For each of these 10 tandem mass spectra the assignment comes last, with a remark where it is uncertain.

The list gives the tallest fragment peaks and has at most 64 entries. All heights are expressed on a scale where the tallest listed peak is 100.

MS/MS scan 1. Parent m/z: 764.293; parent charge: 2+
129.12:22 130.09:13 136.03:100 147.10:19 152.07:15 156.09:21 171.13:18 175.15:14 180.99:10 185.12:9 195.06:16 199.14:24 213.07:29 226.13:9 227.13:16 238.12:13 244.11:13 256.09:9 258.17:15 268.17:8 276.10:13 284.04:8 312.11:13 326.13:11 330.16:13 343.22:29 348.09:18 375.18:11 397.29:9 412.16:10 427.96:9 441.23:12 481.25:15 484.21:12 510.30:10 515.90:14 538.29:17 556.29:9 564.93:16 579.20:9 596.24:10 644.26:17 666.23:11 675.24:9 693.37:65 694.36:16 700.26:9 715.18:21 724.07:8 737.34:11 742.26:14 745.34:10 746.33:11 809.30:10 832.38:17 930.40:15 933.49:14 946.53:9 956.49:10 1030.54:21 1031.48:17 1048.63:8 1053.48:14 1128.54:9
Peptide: ETAPTSTYS[+79.9663]S[+79.9663]PAR, likely / ETAPTS[+79.9663]TYSS[+79.9663]PAR, long shot / ETAPTSTY[+79.9663]SS[+79.9663]PAR, long shot / ETAPTST[+79.9663]YSS[+79.9663]PAR, long shot
Too few site-determining ions to place the modification firmly.
Assignments (first sequence):
136.03  Imm-Y
175.15  y1
213.07  b2-18
284.04  b3-18
326.13  y3-17
343.22  y3
412.16  y4-98
510.30  y4
579.20  y5-98
742.26  y6-98
930.40  y8-98
1128.54  y10-98

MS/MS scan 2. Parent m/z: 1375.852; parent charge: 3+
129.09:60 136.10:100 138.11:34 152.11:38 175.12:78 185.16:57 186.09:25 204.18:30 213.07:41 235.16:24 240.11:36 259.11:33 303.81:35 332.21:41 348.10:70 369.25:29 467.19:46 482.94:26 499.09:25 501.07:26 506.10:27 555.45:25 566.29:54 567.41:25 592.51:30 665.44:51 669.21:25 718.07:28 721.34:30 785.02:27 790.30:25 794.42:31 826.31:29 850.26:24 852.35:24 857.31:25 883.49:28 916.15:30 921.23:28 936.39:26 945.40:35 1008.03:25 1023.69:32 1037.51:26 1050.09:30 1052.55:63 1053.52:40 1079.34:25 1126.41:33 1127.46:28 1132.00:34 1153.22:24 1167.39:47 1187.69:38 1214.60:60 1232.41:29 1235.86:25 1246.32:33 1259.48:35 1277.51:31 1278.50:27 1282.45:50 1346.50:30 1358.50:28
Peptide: no confident match

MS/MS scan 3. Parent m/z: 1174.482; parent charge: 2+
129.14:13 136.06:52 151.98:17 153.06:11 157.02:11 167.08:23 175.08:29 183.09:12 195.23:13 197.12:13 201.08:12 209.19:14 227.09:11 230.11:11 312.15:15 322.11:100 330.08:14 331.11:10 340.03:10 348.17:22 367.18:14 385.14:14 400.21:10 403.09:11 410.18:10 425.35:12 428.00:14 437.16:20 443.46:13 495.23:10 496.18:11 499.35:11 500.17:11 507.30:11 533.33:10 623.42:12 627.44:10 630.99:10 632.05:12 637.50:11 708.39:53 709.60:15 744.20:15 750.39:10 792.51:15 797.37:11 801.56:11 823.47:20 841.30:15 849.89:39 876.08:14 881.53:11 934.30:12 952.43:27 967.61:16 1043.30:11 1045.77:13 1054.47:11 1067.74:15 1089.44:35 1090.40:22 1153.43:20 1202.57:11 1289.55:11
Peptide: LSTTPS[+79.9663]PT[+79.9663]NSLHEDGVDDFR, toss-up / LSTTPS[+79.9663]PTNS[+79.9663]LHEDGVDDFR, long shot
Too few site-determining ions to place the modification firmly.
Assignments (first sequence):
157.02  y1-18
175.08  y1
183.09  b2-18
201.08  b2
322.11  y2
385.14  b4-18
403.09  b4
437.16  y3
500.17  b5
708.39  y6
823.47  y7
841.30  y14^2+
849.89  b16-98^2+
952.43  y8
1089.44  y9
1090.40  y9 13C
1202.57  y10
1289.55  y11

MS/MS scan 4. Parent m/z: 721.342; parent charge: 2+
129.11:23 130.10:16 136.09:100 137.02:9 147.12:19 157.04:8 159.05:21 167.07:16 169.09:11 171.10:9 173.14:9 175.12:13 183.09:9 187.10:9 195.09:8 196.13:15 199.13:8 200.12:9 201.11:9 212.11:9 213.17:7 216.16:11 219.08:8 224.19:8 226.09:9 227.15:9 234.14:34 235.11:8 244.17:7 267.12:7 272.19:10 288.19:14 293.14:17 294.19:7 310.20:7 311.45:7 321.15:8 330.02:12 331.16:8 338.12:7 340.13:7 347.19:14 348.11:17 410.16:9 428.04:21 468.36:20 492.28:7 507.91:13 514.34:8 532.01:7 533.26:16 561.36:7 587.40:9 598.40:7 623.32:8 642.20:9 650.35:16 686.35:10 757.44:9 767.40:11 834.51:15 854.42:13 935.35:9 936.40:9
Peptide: TS[+79.9663]PNQSTLWISK, very likely / T[+79.9663]SPNQSTLWISK, long shot
Too few site-determining ions to place the modification firmly.
Modifications: phosphorylation on S2
Theoretical neutral mass: 1440.6650 Da
Assignments (first sequence):
129.11  y1-18
147.12  y1
159.05  Imm-W
171.10  b2-98
216.16  y2-18
234.14  y2
338.12  a3
347.19  y3
348.11  b3-18
533.26  y4
587.40  y10^2+
834.51  y7

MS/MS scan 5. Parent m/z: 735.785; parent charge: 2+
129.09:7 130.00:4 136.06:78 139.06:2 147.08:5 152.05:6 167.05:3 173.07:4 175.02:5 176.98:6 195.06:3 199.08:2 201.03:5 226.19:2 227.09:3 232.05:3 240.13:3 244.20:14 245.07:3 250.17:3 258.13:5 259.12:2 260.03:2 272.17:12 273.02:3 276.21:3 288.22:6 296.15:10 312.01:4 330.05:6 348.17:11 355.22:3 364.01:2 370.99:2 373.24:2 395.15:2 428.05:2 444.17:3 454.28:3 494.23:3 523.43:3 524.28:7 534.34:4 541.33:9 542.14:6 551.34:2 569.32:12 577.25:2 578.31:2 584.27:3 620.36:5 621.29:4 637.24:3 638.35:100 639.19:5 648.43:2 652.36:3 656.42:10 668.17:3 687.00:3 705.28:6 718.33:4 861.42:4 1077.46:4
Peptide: none found

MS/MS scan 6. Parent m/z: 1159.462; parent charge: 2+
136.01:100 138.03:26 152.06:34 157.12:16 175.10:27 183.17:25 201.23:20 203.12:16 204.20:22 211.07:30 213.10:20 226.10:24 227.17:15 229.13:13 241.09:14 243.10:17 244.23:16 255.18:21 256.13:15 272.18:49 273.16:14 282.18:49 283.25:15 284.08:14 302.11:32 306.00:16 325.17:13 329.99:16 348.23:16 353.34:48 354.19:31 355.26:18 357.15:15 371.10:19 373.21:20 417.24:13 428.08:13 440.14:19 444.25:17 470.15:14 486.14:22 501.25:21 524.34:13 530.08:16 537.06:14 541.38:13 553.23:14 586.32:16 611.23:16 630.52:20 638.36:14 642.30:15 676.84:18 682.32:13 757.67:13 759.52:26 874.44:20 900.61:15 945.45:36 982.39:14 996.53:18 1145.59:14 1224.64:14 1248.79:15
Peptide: SDVSDIGS[+79.9663]DNCSLADEEQTPR, toss-up / SDVS[+79.9663]DIGSDNCSLADEEQTPR, long shot
Too few site-determining ions to place the modification firmly.
Assignments (first sequence):
157.12  y1-18
175.10  y1 or a2
203.12  b2
255.18  y2-17
272.18  y2
302.11  b3
371.10  b4-18
373.21  y3
486.14  b5-18
501.25  y4
874.44  y7
945.45  y8
1145.59  y10

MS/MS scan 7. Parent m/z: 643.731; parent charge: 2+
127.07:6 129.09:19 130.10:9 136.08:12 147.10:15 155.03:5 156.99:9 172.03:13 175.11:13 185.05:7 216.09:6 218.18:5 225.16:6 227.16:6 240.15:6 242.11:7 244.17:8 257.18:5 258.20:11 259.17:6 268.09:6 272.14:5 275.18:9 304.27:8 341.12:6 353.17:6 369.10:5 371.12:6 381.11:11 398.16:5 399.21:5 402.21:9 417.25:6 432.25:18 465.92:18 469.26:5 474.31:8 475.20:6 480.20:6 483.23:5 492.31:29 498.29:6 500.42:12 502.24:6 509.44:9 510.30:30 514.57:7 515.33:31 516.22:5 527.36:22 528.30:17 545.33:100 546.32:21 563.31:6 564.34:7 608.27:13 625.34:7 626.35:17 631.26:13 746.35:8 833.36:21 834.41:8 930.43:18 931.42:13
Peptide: GNSPSDES[+79.9663]EER, near certain
Modifications: phosphorylation on S8
Theoretical neutral mass: 1285.4460 Da
Assignments:
155.03  b2-17
156.99  y1-18
172.03  b2
175.11  y1
242.11  b3-17
304.27  y2
417.25  y7-98^2+
465.92  y8-98^2+ or y7^2+
502.24  y4-98
509.44  y9-98^2+
631.26  y5-98
746.35  y6-98
833.36  y7-98
834.41  y7-98 13C
930.43  y8-98

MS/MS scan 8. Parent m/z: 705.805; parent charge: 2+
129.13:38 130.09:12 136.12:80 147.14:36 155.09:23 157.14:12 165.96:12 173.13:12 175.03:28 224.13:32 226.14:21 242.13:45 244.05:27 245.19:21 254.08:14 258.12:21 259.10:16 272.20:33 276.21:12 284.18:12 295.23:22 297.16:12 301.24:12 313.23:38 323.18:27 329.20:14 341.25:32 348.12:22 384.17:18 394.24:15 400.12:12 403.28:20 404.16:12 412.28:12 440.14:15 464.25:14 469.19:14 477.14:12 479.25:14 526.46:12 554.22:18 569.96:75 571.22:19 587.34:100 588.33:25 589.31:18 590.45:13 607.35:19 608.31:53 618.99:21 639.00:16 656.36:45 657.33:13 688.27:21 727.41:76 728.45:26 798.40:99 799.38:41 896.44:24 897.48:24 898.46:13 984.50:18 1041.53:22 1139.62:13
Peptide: SSPGSVAAS[+79.9663]PSGGGGR, near certain
Modifications: phosphorylation on S9
Theoretical neutral mass: 1409.5936 Da
Assignments:
147.14  a2
157.14  b2-18 or y1-18
175.03  b2 or y1
254.08  b3-18
272.20  b3
301.24  a4
329.20  b4
403.28  y5
587.34  y7
588.33  y7 13C
618.99  y14^2+
656.36  y8-98
727.41  y9-98
728.45  y9-98 13C
798.40  y10-98
799.38  y10-98 13C
896.44  y10
897.48  y11-98
898.46  y11-98 13C
984.50  y12-98
1041.53  y13-98
1139.62  y13

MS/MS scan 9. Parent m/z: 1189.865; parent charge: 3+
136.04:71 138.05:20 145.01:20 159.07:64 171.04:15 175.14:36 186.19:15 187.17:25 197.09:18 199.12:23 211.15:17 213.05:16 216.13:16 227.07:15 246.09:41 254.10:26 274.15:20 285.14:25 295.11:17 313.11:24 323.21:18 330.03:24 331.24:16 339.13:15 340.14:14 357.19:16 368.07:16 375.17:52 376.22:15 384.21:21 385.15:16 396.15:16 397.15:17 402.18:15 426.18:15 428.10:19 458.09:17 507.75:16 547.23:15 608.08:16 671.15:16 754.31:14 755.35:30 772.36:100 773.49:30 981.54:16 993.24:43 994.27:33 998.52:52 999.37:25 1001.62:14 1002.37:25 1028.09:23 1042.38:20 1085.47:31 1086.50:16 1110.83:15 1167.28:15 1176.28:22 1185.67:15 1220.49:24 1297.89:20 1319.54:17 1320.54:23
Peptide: SVSGASTGLSSS[+79.9663]PLSS[+79.9663]PRSPVFSFSPEPGAGDEAR, long shot / SVSGASTGLSSS[+79.9663]PLSSPRS[+79.9663]PVFSFSPEPGAGDEAR, long shot / SVSGASTGLS[+79.9663]SSPLSS[+79.9663]PRSPVFSFSPEPGAGDEAR, long shot / SVSGASTGLSSSPLSS[+79.9663]PRS[+79.9663]PVFSFSPEPGAGDEAR, long shot
Too few site-determining ions to place the modification firmly.
Assignments (first sequence):
159.07  a2
175.14  y1
187.17  b2
246.09  y2 or a3
274.15  b3
313.11  b4-18
357.19  y3-18
375.17  y3
376.22  y3 13C
384.21  b5-18
402.18  b5
547.23  y5
754.31  y8-18
755.35  y8-17
772.36  y8
773.49  y8 13C
998.52  y10
999.37  y10 13C
1085.47  y11
1086.50  y11 13C
1185.67  y22^2+
1319.54  y13

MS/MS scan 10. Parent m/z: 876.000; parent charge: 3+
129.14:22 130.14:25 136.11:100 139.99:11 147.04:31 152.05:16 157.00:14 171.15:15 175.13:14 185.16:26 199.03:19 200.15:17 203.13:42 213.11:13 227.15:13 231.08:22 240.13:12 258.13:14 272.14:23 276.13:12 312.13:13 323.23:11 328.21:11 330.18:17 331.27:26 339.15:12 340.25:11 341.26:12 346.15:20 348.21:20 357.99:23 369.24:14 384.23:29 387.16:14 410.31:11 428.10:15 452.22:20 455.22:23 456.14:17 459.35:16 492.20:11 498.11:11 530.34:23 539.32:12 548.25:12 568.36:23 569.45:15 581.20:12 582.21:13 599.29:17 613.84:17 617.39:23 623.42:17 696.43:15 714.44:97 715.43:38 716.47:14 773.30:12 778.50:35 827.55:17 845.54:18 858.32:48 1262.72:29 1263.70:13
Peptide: TEDSDSSSEESDSDT[+79.9663]EMPSAQAIK, long shot / TEDSDSSSEESDS[+79.9663]DTEMPSAQAIK, long shot / TEDSDS[+79.9663]SSEESDSDTEMPSAQAIK, long shot / TEDSDSS[+79.9663]SEESDSDTEMPSAQAIK, long shot
Too few site-determining ions to place the modification firmly.
Assignments (first sequence):
129.14  y1-18
130.14  y1-17
147.04  y1
203.13  a2
213.11  b2-18
231.08  b2
328.21  b3-18
331.27  y3
346.15  b3
459.35  y4
530.34  y5
548.25  b5
617.39  y6
696.43  y7-18
714.44  y7
715.43  y7 13C
845.54  y8

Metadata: The sample under study is from Mus musculus. Spectra from Orbitrap Fusion Lumos. Low-resolution MS/MS; allow 0.5 m/z on fragment masses.